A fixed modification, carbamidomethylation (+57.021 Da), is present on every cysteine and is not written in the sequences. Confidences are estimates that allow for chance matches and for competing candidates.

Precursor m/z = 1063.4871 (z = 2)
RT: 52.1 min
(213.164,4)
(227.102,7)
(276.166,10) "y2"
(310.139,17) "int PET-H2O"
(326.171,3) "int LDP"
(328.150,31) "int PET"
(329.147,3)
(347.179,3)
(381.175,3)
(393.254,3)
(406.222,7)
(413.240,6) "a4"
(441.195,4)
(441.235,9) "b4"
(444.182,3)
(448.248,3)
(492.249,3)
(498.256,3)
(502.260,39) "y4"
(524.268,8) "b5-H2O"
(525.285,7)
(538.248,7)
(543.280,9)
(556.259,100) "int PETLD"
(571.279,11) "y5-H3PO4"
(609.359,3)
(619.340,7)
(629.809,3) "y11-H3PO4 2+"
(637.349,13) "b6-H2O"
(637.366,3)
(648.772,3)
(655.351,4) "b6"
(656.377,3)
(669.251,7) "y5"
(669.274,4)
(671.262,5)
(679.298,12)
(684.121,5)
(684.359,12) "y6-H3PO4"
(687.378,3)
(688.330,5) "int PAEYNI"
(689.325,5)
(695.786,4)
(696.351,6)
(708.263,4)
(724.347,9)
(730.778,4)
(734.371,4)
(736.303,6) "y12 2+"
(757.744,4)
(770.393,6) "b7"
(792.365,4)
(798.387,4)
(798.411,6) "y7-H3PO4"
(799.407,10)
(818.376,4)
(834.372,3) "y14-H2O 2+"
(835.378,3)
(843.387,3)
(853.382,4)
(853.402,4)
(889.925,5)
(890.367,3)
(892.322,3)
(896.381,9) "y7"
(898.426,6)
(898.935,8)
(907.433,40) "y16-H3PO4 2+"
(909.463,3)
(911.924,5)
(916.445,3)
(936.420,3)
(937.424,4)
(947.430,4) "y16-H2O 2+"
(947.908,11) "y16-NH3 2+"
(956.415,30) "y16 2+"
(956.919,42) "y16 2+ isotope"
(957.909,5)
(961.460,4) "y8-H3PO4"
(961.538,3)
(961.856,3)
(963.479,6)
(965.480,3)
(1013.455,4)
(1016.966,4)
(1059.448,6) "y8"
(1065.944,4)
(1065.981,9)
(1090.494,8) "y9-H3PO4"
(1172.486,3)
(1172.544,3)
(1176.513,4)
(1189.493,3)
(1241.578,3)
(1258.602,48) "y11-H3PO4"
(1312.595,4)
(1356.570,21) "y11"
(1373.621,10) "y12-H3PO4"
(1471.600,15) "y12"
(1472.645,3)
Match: TLPETLDPAEYNIS(ph)PETR
Certainty: confident, 99%
Mods: phosphorylation on S14
Elemental formula: C89H141N22O36P
Theoretical neutral mass: 2124.9616 Da
Precursor mass error: -0.9 ppm
Share of listed intensity explained: 64%
Organism: Homo sapiens
Neutral mass: 2124.960 Da
Residues whose order the peaks leave open: T1-L2, P3-E4, T5-L6, P8-E10, N12-I13, P15-E16, T17-R18

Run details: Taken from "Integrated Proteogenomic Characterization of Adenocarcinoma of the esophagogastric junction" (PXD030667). The sample was taken from Homo sapiens. Enzyme used for proteolysis: trypsin. Acquired on autoflex.